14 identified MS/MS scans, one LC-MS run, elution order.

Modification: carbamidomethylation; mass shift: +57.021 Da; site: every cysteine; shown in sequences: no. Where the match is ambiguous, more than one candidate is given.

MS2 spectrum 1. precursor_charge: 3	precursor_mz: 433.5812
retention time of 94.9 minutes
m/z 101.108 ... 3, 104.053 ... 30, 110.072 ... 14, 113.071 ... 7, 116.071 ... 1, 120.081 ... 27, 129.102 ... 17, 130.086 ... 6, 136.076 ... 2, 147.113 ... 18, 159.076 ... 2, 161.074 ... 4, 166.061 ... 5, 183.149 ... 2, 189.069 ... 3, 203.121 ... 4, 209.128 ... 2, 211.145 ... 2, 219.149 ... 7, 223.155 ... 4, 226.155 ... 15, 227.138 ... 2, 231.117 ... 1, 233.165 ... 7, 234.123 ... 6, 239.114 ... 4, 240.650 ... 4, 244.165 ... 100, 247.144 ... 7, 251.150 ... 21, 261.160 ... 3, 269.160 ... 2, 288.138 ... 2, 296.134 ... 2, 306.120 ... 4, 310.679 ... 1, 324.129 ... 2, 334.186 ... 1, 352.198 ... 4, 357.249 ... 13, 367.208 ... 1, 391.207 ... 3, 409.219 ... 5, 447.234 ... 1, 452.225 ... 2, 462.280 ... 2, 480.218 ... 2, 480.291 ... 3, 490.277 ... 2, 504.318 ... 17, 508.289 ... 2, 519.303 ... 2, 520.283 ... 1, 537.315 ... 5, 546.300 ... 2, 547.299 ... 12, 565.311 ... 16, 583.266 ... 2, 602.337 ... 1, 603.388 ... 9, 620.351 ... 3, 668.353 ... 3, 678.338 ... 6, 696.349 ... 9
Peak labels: 101.108 [imm(K)]; 104.053 [imm(M)]; 110.072 [imm(H)]; 120.081 [imm(F)]; 129.102 [y1-H2O]; 130.086 [y1-NH3]; 147.113 [y1]; 159.076 [internal TG]; 161.074 [internal GM-CO]; 183.149 [internal LP-CO]; 189.069 [internal GM]; 203.121 [internal MV-CO]; 211.145 [internal LP]; 219.149 [internal VF-CO]; 223.155 [a2]; 226.155 [y2-H2O]; 227.138 [y2-NH3]; 231.117 [internal MV]; 233.165 [internal FL-CO]; 239.114 [internal HT]; 244.165 [y2]; 247.144 [internal VF]; 251.150 [b2]; 261.160 [internal FL]; 288.138 [internal VGM]; 296.134 [internal HTG]; 334.186 [b3-H2O]; 352.198 [b3]; 357.249 [y3]; 391.207 [b4-H2O]; 409.219 [b4]; 480.291 [a5]; 490.277 [b5-H2O]; 504.318 [y4]; 508.289 [b5]; 537.315 [a6]; 547.299 [b6-H2O]; 565.311 [b6]; 603.388 [y5]; 668.353 [a7]; 678.338 [b7-H2O]; 696.349 [b7]
Possible peptides:
* LHTGVGMVFLPK (confidence 0.99)
Backbone bonds with an ion: 10 of 11; Organism: Glycine max

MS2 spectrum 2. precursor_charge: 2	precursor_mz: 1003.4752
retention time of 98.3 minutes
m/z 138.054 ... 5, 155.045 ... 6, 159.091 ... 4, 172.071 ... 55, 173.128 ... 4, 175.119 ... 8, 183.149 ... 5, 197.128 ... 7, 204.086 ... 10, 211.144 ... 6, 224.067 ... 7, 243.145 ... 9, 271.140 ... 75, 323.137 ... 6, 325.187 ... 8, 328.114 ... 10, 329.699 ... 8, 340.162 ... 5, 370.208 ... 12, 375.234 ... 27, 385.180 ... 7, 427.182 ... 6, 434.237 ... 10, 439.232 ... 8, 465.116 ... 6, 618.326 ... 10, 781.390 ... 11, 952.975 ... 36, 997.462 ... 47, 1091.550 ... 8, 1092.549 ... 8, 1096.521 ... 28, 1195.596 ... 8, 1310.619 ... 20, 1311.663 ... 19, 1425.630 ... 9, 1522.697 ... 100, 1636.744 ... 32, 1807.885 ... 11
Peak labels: 155.045 [b2-NH3]; 172.071 [b2]; 175.119 [y1]; 243.145 [a3]; 271.140 [b3]; 328.114 [internal PDD]; 370.208 [b4]; 375.234 [y3]; 427.182 [internal PDDV]; 781.390 [y7]; 997.462 [y9]; 1096.521 [b11]; 1195.596 [y11]; 1310.619 [y12]; 1522.697 [y14]; 1636.744 [y15]
Possible peptides:
* GNVVNPDDVVSEYGADSLR (confidence 0.99)
Backbone bonds with an ion: 11 of 18

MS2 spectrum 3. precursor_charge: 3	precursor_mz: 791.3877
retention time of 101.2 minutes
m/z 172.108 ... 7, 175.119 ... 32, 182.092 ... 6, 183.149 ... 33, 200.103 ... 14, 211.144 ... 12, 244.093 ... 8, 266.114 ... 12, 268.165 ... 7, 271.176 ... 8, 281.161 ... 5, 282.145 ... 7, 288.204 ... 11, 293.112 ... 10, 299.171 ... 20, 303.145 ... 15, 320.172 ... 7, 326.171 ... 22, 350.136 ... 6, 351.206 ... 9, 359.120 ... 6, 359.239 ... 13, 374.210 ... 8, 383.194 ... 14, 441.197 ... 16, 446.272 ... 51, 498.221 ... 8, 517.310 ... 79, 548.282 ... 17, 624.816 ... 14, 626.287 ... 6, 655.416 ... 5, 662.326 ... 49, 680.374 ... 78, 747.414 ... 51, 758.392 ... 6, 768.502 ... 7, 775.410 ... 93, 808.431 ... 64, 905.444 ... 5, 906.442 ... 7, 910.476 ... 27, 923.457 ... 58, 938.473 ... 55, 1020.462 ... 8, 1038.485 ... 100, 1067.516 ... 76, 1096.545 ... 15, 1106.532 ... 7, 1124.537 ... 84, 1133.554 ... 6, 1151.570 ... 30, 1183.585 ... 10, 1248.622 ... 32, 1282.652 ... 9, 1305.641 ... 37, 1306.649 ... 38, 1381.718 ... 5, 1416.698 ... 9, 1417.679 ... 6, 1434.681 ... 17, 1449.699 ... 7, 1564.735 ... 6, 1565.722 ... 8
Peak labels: 175.119 [y1]; 183.149 [internal PL-CO]; 211.144 [internal PL]; 244.093 [internal EN]; 268.165 [internal GPL]; 271.176 [y2-NH3]; 288.204 [y2]; 293.112 [internal YE]; 303.145 [b2-NH3]; 320.172 [b2]; 326.171 [internal PLD]; 350.136 [internal YEG]; 359.120 [internal DDQ]; 359.239 [y3]; 383.194 [internal GPLD]; 441.197 [internal PLDD]; 446.272 [y4]; 517.310 [y5]; 548.282 [b4]; 624.816 [y11^2]; 662.326 [b5]; 680.374 [y6]; 747.414 [a6]; 775.410 [b6]; 808.431 [y7]; 905.444 [y8-H2O]; 910.476 [a7]; 923.457 [y8]; 938.473 [b7]; 1038.485 [y9]; 1067.516 [b8]; 1096.545 [y19-NH3^2]; 1106.532 [b9-H2O]; 1124.537 [b9]; 1133.554 [y10-H2O]; 1151.570 [y10]; 1248.622 [y11]; 1305.641 [y12]; 1306.649 [y12 M+1]; 1434.681 [y13]; 1449.699 [b12]; 1564.735 [b13]
Possible peptides:
* YRVENLYEGPLDDQYASAIR (confidence 0.99)
Backbone bonds with an ion: 17 of 19

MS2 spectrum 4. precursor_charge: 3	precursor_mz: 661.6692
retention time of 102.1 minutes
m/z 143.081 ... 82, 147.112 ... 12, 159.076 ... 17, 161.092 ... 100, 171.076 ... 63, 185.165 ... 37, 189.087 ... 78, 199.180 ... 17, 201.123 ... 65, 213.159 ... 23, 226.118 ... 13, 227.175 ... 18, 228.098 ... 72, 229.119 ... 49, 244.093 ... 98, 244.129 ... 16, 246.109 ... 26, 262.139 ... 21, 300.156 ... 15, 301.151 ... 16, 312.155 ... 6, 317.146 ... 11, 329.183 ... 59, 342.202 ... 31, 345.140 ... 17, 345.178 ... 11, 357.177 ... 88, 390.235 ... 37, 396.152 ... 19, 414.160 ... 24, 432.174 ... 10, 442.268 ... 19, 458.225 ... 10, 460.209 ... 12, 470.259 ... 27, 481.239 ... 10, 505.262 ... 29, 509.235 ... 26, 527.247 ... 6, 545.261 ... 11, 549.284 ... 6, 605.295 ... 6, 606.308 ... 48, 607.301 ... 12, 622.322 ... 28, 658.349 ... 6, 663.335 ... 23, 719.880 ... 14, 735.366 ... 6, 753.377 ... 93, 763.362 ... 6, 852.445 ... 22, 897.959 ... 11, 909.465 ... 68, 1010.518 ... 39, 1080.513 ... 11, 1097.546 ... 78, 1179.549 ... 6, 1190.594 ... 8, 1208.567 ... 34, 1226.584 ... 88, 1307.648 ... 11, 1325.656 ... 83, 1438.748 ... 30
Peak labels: 147.112 [y1]; 159.076 [internal TG]; 161.092 [a2]; 171.076 [b2-H2O]; 185.165 [internal IV-CO]; 189.087 [b2]; 199.180 [internal II-CO]; 201.123 [internal DI-CO]; 213.159 [internal IV]; 227.175 [internal II]; 228.098 [b3-H2O]; 229.119 [internal DI]; 244.093 [internal GAD]; 244.129 [y2-H2O]; 246.109 [b3]; 262.139 [y2]; 300.156 [internal ADI]; 317.146 [b4]; 342.202 [internal DII]; 345.140 [internal TGAD]; 345.178 [internal TDK]; 357.177 [internal GADI]; 390.235 [y3]; 414.160 [b5-H2O]; 432.174 [b5]; 505.262 [y4]; 527.247 [b6-H2O]; 545.261 [b6]; 549.284 [y10^2]; 606.308 [y5]; 658.349 [b7]; 663.335 [y12^2]; 719.880 [y13^2]; 735.366 [y6-H2O]; 753.377 [y6]; 852.445 [y7]; 897.959 [y17^2]; 909.465 [y8]; 1010.518 [y9]; 1080.513 [y10-NH3]; 1097.546 [y10]; 1208.567 [y11-H2O]; 1226.584 [y11]; 1307.648 [y12-H2O]; 1325.656 [y12]; 1438.748 [y13]
Possible peptides:
* STGADIIVESTGVFTDKDK (confidence 0.99)
Backbone bonds with an ion: 17 of 18

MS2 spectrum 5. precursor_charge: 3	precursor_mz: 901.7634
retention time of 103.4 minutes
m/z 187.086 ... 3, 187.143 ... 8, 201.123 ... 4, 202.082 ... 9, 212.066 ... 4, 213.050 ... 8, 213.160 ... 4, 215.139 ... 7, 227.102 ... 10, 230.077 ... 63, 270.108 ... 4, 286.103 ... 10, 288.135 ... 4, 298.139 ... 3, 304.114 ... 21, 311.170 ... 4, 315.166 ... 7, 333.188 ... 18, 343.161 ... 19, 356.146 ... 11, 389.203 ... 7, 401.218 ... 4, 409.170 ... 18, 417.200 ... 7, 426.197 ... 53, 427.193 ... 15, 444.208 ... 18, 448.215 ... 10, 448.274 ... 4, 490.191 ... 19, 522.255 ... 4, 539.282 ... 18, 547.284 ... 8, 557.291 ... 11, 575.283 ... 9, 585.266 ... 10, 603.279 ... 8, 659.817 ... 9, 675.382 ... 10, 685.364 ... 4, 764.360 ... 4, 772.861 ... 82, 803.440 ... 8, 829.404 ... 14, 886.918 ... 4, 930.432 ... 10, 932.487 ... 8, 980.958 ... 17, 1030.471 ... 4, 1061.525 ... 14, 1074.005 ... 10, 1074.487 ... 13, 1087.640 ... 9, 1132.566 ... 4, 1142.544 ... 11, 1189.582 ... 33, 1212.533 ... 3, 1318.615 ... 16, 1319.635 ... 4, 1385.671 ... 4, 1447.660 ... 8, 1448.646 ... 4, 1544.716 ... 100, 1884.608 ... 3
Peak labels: 187.143 [internal LT-CO]; 202.082 [a2]; 212.066 [b2-H2O]; 213.050 [b2-NH3]; 215.139 [internal LT]; 227.102 [internal PE]; 230.077 [b2]; 286.103 [internal TSD-H2O]; 288.135 [internal WT]; 304.114 [internal TSD]; 315.166 [a3]; 333.188 [y3]; 343.161 [b3]; 356.146 [internal PEE]; 401.218 [internal TLW]; 417.200 [internal TSDI]; 426.197 [b4-H2O]; 444.208 [b4]; 448.215 [y4]; 490.191 [internal WTSD]; 522.255 [y9-H2O^2]; 539.282 [b5-H2O]; 547.284 [y5]; 557.291 [b5]; 659.817 [y12^2]; 675.382 [y6]; 772.861 [y14^2]; 803.440 [y7]; 829.404 [y15^2]; 886.918 [y16^2]; 930.432 [y17^2]; 932.487 [y8]; 980.958 [y18^2]; 1061.525 [y9]; 1074.005 [y19^2]; 1132.566 [y10]; 1142.544 [b10-NH3]; 1189.582 [y11]; 1318.615 [y12]; 1385.671 [b12]; 1447.660 [y13]; 1544.716 [y14]
Possible peptides:
* DNLTLWTSDIPEEGAEEQKVDSAR (confidence 0.99)
Backbone bonds with an ion: 20 of 23; Organism: Glycine max

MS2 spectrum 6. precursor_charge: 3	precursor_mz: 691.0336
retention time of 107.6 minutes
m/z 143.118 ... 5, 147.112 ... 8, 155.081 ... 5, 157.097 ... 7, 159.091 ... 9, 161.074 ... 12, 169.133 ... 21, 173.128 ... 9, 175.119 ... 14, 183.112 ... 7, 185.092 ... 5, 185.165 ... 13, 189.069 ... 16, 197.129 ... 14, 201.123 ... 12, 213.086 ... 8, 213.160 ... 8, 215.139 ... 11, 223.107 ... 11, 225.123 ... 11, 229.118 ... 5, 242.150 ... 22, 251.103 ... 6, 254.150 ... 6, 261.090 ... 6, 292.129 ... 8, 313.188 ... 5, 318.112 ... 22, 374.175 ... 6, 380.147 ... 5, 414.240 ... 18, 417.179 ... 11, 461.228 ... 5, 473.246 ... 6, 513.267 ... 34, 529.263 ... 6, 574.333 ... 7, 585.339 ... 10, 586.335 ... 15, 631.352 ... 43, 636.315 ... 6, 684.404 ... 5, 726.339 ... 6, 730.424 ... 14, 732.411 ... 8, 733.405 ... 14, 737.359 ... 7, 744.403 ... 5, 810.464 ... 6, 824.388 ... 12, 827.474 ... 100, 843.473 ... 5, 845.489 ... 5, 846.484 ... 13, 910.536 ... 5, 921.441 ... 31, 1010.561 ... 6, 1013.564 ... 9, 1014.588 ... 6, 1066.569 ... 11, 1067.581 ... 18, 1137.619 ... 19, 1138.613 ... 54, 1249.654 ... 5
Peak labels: 161.074 [a2]; 175.119 [y1]; 189.069 [b2]; 254.150 [internal PVG]; 313.188 [internal GAAL]; 318.112 [b3]; 414.240 [y9^2]; 417.179 [b4]; 473.246 [internal MEVI]; 574.333 [y6]; 631.352 [y7]; 730.424 [y8]; 827.474 [y9]
Possible peptides:
* GMEVIDTGAALSVPVGGATLGR (confidence 0.90)
Backbone bonds with an ion: 8 of 21

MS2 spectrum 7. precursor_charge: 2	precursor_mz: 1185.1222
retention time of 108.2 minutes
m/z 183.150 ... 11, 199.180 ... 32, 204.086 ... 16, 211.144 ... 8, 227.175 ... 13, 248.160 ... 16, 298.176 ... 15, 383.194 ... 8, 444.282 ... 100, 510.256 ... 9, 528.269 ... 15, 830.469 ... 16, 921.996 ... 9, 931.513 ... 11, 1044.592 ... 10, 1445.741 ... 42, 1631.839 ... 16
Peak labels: 183.150 [internal PL-CO]; 199.180 [a2]; 211.144 [internal PL]; 227.175 [b2]; 248.160 [y2]; 298.176 [internal PLS]; 383.194 [internal GDPL]; 444.282 [y4]; 510.256 [b5-H2O]; 528.269 [b5]; 830.469 [y8]; 931.513 [y9]; 1044.592 [y10]; 1445.741 [y14]; 1631.839 [y16]
Possible peptides:
* LLEGDPLSVDQSALTGESLPVTK (confidence 0.90)
Backbone bonds with an ion: 9 of 22

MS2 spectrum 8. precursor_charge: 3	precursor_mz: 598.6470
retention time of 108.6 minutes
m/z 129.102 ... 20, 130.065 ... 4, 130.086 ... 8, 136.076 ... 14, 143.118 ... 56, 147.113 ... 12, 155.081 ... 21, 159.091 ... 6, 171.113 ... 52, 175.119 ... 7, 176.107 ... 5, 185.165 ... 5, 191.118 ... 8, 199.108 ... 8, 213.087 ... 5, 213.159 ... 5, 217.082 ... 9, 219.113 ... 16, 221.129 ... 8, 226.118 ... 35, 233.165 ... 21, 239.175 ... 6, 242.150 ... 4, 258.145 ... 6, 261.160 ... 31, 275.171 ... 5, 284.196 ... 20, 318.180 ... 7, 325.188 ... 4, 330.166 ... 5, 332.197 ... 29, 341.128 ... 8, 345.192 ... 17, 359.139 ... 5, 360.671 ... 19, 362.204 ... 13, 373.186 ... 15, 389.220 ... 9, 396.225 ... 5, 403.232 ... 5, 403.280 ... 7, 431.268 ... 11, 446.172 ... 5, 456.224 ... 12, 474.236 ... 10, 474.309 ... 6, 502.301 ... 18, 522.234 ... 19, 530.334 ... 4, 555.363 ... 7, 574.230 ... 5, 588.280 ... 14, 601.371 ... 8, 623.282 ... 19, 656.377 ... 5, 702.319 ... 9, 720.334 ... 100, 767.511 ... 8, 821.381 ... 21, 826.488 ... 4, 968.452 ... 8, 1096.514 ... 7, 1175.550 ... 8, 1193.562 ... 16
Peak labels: 129.102 [y1-H2O]; 130.086 [y1-NH3]; 143.118 [a2]; 147.113 [y1]; 155.081 [internal PG]; 171.113 [b2]; 185.165 [internal VL-CO]; 191.118 [internal FA-CO]; 199.108 [internal TP]; 213.159 [internal VL]; 219.113 [internal FA]; 226.118 [internal PGA]; 233.165 [internal LF-CO]; 258.145 [y2-NH3]; 261.160 [internal LF]; 275.171 [y2]; 284.196 [b3]; 318.180 [internal FAV]; 325.188 [internal AVPG]; 332.197 [internal LFA]; 341.128 [internal PTC-H2O]; 359.139 [internal PTC]; 360.671 [y6^2]; 362.204 [y3]; 373.186 [internal PGAF]; 431.268 [b4]; 446.172 [internal PTCS]; 474.236 [internal PGAFT]; 474.309 [a5]; 502.301 [b5]; 522.234 [y4]; 574.230 [internal PTCSQ]; 588.280 [y11-H2O^2]; 601.371 [b6]; 623.282 [y5]; 702.319 [y6-H2O]; 720.334 [y6]; 821.381 [y7]; 826.488 [b9]; 968.452 [y8]; 1096.514 [y10]; 1175.550 [y11-H2O]; 1193.562 [y11]
Possible peptides:
* AVLFAVPGAFTPTCSQK (confidence 0.99)
Backbone bonds with an ion: 14 of 16

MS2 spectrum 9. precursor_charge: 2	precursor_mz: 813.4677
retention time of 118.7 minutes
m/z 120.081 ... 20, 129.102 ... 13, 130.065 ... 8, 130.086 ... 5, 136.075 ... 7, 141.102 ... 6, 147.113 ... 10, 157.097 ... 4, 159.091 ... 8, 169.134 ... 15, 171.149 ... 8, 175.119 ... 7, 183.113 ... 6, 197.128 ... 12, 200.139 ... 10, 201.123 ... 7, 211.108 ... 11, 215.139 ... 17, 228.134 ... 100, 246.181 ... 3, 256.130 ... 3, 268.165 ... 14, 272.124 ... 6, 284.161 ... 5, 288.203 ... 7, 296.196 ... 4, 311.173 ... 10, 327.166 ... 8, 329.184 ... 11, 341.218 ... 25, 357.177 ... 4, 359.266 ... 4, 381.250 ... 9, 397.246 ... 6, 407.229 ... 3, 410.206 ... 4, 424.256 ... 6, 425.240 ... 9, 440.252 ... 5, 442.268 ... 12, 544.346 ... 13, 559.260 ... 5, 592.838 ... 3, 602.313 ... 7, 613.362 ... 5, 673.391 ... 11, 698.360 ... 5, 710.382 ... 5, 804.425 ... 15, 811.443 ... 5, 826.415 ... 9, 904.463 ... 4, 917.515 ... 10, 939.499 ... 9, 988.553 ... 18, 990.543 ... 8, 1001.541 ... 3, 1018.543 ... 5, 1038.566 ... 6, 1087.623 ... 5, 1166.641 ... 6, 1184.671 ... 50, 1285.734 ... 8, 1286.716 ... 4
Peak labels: 129.102 [y1-H2O]; 130.086 [y1-NH3]; 147.113 [y1]; 169.134 [internal PV-CO]; 197.128 [internal PV]; 200.139 [a2]; 211.108 [b2-NH3]; 215.139 [internal LT]; 228.134 [b2]; 246.181 [y2]; 268.165 [internal PVA]; 311.173 [internal NLT-H2O]; 329.184 [internal NLT]; 341.218 [b3]; 359.266 [y3]; 381.250 [internal PVAL]; 424.256 [b4-H2O]; 425.240 [b4-NH3]; 442.268 [b4]; 544.346 [y6]; 592.838 [y12^2]; 673.391 [y7]; 804.425 [y8]; 917.515 [y9]; 988.553 [y10]; 1087.623 [y11]; 1184.671 [y12]; 1285.734 [y13]
Possible peptides:
* INLTPVALMEGGALVK (confidence 0.99)
Backbone bonds with an ion: 12 of 15

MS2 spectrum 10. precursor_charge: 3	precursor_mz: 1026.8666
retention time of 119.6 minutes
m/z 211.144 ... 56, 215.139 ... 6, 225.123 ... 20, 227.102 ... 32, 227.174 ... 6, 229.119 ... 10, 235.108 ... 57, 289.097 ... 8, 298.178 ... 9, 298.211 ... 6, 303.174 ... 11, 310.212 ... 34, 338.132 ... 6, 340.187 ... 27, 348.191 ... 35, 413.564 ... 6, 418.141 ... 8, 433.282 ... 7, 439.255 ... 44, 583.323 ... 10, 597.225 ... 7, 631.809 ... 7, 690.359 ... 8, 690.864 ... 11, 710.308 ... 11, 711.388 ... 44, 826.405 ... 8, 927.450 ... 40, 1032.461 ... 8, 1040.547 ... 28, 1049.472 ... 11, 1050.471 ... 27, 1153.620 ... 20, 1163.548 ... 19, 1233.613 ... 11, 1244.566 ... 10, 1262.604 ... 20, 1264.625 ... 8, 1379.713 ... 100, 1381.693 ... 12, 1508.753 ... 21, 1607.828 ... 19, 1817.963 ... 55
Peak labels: 211.144 [internal PI]; 215.139 [internal LT]; 227.102 [internal EP]; 227.174 [internal II]; 229.119 [internal VE]; 235.108 [b2]; 289.097 [internal CQ]; 298.211 [internal AII]; 310.212 [internal LVP]; 340.187 [internal PEI]; 348.191 [b3]; 418.141 [internal CQE]; 439.255 [internal PIVE]; 583.323 [y5]; 690.359 [y13^2]; 690.864 [y13^2 M+1]; 711.388 [y7]; 826.405 [y8]; 927.450 [y9]; 1040.547 [y10]; 1049.472 [b9]; 1153.620 [y11]; 1379.713 [y13]; 1508.753 [y14]; 1607.828 [y15]; 1817.963 [y17]
Possible peptides:
* YAIICQENGLVPIVEPEILTDGAHDIAK (confidence 0.90)
Backbone bonds with an ion: 13 of 27

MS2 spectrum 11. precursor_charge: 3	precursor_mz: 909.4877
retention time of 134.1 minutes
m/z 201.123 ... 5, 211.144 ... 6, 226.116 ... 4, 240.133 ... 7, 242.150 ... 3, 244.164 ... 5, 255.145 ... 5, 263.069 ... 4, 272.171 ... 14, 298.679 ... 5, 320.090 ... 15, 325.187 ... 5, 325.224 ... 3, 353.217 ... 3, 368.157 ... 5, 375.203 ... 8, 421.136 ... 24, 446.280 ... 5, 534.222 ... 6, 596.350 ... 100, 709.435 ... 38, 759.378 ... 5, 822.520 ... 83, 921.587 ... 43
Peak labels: 211.144 [internal IP]; 226.116 [internal PAG]; 242.150 [internal QL]; 255.145 [y2-NH3]; 263.069 [internal M[Oxidation]D]; 272.171 [y2]; 298.679 [y6^2]; 320.090 [internal GM[Oxidation]D]; 325.187 [internal PAGV]; 375.203 [b4]; 421.136 [internal TGM[Oxidation]D]; 596.350 [y6]; 709.435 [y7]; 759.378 [b7]; 822.520 [y8]; 921.587 [y9]
Possible peptides:
* GFLGQQQLESALTGM[Oxidation]DLVIIPAGVPR (confidence 0.90)
Backbone bonds with an ion: 7 of 25

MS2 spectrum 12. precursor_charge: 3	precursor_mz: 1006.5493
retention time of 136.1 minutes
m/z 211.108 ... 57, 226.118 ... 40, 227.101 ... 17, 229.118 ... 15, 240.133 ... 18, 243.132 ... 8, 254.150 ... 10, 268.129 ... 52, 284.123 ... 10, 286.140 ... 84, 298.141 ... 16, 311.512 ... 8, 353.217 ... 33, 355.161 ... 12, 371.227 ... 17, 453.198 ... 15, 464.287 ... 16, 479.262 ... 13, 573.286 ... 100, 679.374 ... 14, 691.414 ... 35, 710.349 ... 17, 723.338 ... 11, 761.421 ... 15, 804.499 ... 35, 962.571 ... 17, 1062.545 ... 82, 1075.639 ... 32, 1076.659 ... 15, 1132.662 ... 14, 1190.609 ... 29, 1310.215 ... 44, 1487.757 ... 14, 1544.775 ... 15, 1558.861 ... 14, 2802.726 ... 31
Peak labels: 211.108 [b2-H2O]; 226.118 [internal GAP]; 227.101 [internal PE]; 229.118 [b2]; 254.150 [internal PGV]; 268.129 [b3-H2O]; 284.123 [internal GPE]; 286.140 [b3]; 298.141 [internal PEA]; 353.217 [internal APLA]; 355.161 [internal GPEA]; 464.287 [internal PPGVL]; 573.286 [y5]; 710.349 [y6]; 1062.545 [y10]; 1190.609 [y12]; 1310.215 [y27^2]; 1487.757 [y15]; 1544.775 [y16]
Possible peptides:
* EVGLPPGVLNILTGLGPEAGAPLAAHPDVDK (confidence 0.90)
Backbone bonds with an ion: 9 of 30

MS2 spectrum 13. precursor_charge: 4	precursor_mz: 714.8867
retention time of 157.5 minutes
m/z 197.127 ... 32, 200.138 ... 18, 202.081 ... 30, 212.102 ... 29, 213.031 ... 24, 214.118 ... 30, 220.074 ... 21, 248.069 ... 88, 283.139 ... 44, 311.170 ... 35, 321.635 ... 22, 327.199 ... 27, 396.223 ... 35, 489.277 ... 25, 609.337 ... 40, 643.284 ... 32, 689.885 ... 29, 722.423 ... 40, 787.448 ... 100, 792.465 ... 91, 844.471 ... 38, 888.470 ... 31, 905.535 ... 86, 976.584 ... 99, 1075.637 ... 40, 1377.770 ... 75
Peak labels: 197.127 [internal PV]; 202.081 [internal SN]; 212.102 [internal PN]; 214.118 [internal VN]; 220.074 [a2]; 248.069 [b2]; 283.139 [internal PNA]; 311.170 [internal NPV]; 327.199 [internal IVN]; 396.223 [internal PNAI]; 609.337 [internal PNAIVN]; 643.284 [b6]; 787.448 [y15^2]; 792.465 [y7]; 844.471 [y16^2]; 905.535 [y8]; 976.584 [y9]; 1377.770 [y13]
Possible peptides:
* SCPNAIVNLISNPVNSTVAIAAEVFKK (confidence 0.90)
Backbone bonds with an ion: 8 of 26

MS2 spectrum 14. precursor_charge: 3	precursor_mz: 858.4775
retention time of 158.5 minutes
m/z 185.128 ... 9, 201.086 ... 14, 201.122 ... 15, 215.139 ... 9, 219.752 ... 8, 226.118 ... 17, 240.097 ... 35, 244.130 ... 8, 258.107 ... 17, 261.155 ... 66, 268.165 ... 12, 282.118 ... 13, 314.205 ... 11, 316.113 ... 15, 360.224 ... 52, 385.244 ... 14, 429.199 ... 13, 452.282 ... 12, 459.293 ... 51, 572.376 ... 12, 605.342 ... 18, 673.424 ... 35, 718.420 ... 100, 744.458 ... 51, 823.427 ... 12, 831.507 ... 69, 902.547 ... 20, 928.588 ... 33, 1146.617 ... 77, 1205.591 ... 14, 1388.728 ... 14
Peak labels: 185.128 [internal IA]; 201.086 [internal AE]; 215.139 [internal TL]; 240.097 [internal EQ-H2O]; 244.130 [y2-NH3]; 258.107 [internal EQ]; 261.155 [y2]; 282.118 [b3]; 314.205 [internal TLV]; 316.113 [internal AED]; 360.224 [y3]; 385.244 [internal ATLV]; 429.199 [internal IAED]; 459.293 [y4]; 572.376 [y5]; 605.342 [b6]; 673.424 [y6]; 718.420 [b7]; 744.458 [y7]; 823.427 [b15^2]; 831.507 [b8]; 902.547 [b9]; 928.588 [y9]; 1146.617 [b11]; 1388.728 [b13]
Possible peptides:
* SGHPILIIAEDIEQEALATLVVNK (confidence 0.99)
Backbone bonds with an ion: 14 of 23; Organism: Glycine max

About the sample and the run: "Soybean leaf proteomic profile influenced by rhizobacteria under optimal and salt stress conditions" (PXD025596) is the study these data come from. The origin of the sample is Glycine max. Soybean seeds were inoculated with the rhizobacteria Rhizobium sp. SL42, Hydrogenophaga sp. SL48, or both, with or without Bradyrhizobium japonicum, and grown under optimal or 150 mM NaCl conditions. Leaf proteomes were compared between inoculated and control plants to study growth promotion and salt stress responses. Conditions of this sample: material: leaf; setting: growth chamber, vermiculite; time: 28 days after planting. Protein digestion was performed with trypsin. Instrument | Q Exactive HF.